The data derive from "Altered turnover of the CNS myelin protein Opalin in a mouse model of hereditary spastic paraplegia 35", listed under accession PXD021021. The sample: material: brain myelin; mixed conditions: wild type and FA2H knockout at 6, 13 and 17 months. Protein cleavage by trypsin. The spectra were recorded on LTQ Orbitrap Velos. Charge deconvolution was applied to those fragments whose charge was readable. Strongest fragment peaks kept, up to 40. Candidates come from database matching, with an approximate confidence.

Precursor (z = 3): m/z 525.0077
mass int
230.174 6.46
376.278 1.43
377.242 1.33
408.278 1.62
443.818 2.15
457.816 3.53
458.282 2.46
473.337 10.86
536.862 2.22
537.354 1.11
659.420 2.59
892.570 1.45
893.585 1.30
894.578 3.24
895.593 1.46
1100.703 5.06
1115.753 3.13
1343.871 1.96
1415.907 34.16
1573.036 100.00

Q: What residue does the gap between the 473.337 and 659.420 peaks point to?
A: gap=186.083; residue=tryptophan (W); residue mass=186.079

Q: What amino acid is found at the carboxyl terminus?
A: Lysine (K)

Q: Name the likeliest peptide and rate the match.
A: (+229.16)-LDK(+229.16)VWPK(+229.16)
Chance of being right: 99%

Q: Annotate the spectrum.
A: intact tag at 230.174 | y1 at 376.278 | b3^2 at 408.278 | b4^2 at 457.816 | b2 at 458.282 | y2 at 473.337 | y3 at 659.420 | b5 at 1100.703 | y5 at 1115.753 | prec at 1573.036

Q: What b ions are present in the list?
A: b2, b3, b4 and b5.

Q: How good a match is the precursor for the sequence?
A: The theoretical value, m/z 525.0075, yields a relative error of +0.3 ppm.

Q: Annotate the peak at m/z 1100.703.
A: The annotation at m/z 1100.703 is b5, which stands for the first 5 residues (LDKVW), charge 1+.